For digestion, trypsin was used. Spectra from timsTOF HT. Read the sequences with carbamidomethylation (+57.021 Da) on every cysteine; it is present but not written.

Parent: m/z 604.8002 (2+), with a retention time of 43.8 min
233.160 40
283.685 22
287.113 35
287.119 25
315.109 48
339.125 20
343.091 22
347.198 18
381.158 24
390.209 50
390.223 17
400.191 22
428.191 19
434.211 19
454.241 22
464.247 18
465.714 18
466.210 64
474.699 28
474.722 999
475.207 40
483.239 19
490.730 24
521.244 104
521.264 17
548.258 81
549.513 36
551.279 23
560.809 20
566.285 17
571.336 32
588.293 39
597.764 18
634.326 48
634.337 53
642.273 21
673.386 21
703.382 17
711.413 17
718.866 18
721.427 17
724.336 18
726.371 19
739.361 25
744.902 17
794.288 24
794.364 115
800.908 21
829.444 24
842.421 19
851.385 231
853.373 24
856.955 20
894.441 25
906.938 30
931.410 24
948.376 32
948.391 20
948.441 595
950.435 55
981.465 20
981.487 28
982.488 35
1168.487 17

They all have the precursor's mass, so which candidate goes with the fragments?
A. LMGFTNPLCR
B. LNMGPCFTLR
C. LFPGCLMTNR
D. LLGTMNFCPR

LFPGCLMTNR, listed as C. How many b and y ions match? 1 for A, 2 for B, 8 for C and 1 for D.

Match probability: 99%
Ions assigned:
* 390.209 = y3
* 521.244 = y4
* 634.337 = y5
* 794.364 = y6
* 851.385 = y7
* 948.441 = y8
* 474.722 = y8++
* 548.258 = y9++
* 931.410 = y8-NH3
* 465.714 = y8-H2O++
* 466.210 = y8-NH3++
* 233.160 = a2
* 315.109 = internal PGC